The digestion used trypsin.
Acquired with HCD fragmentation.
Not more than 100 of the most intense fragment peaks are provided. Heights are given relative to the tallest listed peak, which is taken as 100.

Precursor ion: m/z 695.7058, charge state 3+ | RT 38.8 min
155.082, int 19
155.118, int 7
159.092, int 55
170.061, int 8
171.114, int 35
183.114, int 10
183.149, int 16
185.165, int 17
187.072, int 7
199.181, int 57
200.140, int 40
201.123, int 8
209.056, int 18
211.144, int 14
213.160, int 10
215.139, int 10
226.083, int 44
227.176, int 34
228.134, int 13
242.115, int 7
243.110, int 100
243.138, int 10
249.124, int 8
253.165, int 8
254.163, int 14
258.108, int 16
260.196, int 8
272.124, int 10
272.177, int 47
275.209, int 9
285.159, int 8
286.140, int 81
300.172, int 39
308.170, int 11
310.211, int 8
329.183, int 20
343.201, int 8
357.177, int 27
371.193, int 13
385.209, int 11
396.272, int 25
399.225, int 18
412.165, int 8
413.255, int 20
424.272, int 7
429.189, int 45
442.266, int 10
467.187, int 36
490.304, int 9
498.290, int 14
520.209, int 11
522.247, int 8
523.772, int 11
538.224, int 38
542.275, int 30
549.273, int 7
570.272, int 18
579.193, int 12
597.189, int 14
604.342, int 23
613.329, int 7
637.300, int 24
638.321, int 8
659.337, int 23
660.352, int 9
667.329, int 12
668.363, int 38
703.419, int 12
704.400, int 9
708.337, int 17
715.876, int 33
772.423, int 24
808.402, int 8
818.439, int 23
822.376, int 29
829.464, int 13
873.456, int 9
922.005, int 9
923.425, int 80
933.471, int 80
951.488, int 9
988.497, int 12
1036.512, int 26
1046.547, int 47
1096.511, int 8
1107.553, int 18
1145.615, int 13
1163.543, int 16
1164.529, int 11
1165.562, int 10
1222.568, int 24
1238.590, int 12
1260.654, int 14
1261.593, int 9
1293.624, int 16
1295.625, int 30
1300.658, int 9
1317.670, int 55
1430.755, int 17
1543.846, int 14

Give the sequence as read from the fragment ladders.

Neutral precursor mass: 2084.096 Da, from m/z 695.7058 at charge 3+.

y series, read from the C-terminus, starting from water plus a proton (19.018):
y2 275.209: +256.191 = a mass that would fit K + K
y4 490.304: +215.095 = tentatively N + T, or Q + S, order unknown
y5 604.342: +114.038 = N
y6 703.419: +99.077 = V
y7 818.439: +115.020 = D
y8 933.471: +115.032 = D
y9 1046.547: +113.076 = L/I
y10 1145.615: +99.068 = V
y11 1260.654: +115.039 = D
y12 1317.670: +57.016 = G
y13 1430.755: +113.085 = L/I
y14 1543.846: +113.091 = L/I
How far from the last y ion to MH+? 541.26 = a gap, not read here

b series from the N-terminal end, starting value H+ (1.007):
b2 243.110: +242.103 = tentatively N + Q, order unknown
b3 429.189: +186.079 = W
b4 542.275: +113.086 = L/I

Result: {242.103}WLLLGDVLDDVN{215.095}{256.191}, incomplete where a mass is shown. Leu and Ile weigh the same, so both are written L.

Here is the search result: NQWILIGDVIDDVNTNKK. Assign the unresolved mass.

The gap of 242.103 is NQ, calculated 242.102.
The gap of 215.095 is TN, calculated 215.091.
The gap of 256.191 is KK, calculated 256.190.
Calculated mass 2084.090 Da; observed 2084.096 Da.

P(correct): 99%
Peak annotations: 159.092 = immonium W | 226.083 = b2-NH3 | 243.110 = b2 | 272.124 = int. GDV | 275.209 = y2 | 286.140 = int. IGD | 343.201 = y6-H2O 2+ | 385.209 = int. IGDV | 399.225 = int. LIGD | 412.165 = b3-NH3 | 413.255 = int. WIL | 429.189 = b3 | 490.304 = y4 | 523.772 = y9 2+ | 542.275 = b4 | 604.342 = y5 | 638.321 = b5-NH3 | 659.337 = y12 2+ | 703.419 = y6 | 715.876 = y13 2+ | 772.423 = y14 2+ | 818.439 = y7 | 922.005 = y16 2+ | 933.471 = y8 | 1046.547 = y9 | 1145.615 = y10 | 1260.654 = y11 | 1300.658 = y12-NH3 | 1317.670 = y12 | 1430.755 = y13 | 1543.846 = y14